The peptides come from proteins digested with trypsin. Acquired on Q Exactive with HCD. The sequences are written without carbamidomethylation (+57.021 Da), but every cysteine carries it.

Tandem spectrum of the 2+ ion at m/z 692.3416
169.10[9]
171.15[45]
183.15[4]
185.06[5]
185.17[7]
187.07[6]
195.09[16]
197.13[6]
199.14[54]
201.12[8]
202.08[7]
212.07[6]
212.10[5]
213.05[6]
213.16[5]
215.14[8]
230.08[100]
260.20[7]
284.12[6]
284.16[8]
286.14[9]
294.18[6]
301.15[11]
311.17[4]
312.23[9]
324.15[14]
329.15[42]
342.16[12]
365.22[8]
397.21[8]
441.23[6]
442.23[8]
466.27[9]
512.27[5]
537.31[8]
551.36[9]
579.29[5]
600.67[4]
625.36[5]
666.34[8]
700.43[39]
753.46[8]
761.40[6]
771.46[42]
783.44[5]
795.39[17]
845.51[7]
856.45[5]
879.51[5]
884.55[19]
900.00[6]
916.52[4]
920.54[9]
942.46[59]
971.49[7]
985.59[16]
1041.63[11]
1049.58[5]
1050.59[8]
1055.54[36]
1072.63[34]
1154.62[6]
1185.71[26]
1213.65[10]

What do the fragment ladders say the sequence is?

Precursor at m/z 692.3416 and 2+, hence neutral mass 1382.669 Da.

From a start of water plus a proton (19.018), the y ions read from the C-terminal end:
y2 294.18: +275.16 = a gap (could be F + K, in either order)
y3 365.22: +71.04 = A
y4 466.27: +101.05 = T
y5 537.31: +71.04 = A
y6 666.34: +129.03 = E
y7 795.39: +129.05 = E
y8 942.46: +147.07 = F
y9 1055.54: +113.08 = L/I
y10 1154.62: +99.08 = V
Remaining mass between the last y ion and MH+: 229.06 = a gap (could be D + N, in either order)

For the b series, read from the N-terminus and start from a proton (1.007):
b2 230.08: +229.07 = a gap (could be D + N, in either order)
b3 329.15: +99.07 = V
b4 442.23: +113.08 = L/I

So far the sequence reads [gap 229.07]VLFEEATA[gap 275.16], with masses in place of the unread parts. L = Leu or Ile.

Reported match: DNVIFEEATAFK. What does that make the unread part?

DN accounts for the 229.07 gap (calc. 229.070).
FK accounts for the 275.16 gap (calc. 275.163).
Whole peptide: calculated 1382.672 Da, measured 1382.669.

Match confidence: 99%
Annotation: a2+ at 202.08; b2-H2O+ at 212.07; b2-NH3+ at 213.05; b2+ at 230.08; y2+ at 294.18; a3+ at 301.15; b3+ at 329.15; y3+ at 365.22; b4+ at 442.23; y4+ at 466.27; y5+ at 537.31; y6+ at 666.34; y7+ at 795.39; y8+ at 942.46; y9+ at 1055.54; y10+ at 1154.62
Likely co-fragmented peptide: VVLSTIAPTELLK (2+, m/z 692.43): b2+ at 199.14; y2+ at 260.20; b3+ at 312.23; y6+ at 700.43; y7+ at 771.46; y8+ at 884.55; y9+ at 985.59; y10+ at 1072.63; y11+ at 1185.71